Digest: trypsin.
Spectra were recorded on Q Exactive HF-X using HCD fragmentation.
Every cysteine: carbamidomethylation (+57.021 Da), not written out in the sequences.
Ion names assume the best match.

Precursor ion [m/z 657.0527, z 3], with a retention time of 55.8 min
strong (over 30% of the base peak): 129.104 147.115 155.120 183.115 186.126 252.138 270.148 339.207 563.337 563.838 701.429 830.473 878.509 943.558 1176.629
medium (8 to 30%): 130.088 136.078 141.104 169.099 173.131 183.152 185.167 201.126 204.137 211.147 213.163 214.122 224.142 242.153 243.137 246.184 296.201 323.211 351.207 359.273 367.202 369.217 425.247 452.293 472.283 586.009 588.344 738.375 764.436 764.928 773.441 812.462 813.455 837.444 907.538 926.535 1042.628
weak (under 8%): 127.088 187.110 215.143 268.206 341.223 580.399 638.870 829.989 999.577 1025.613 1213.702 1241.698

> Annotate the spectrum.
mz,ion
147.115,y1
204.137,y2
367.202,y3
738.375,y6
837.444,y7
1176.629,y10
773.441,y13++
829.989,y14++
878.509,y15++
586.009,y15+++
214.122,b2
129.104,y1-H2O
130.088,y1-NH3
187.110,y2-NH3
764.436,y13-H2O++
764.928,y13-NH3++
186.126,a2
339.207,int. PIQ
452.293,int. PIQL
136.078,Imm-Y

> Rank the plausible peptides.
NVPIQLKPEIVEELYGK (very likely, 90%)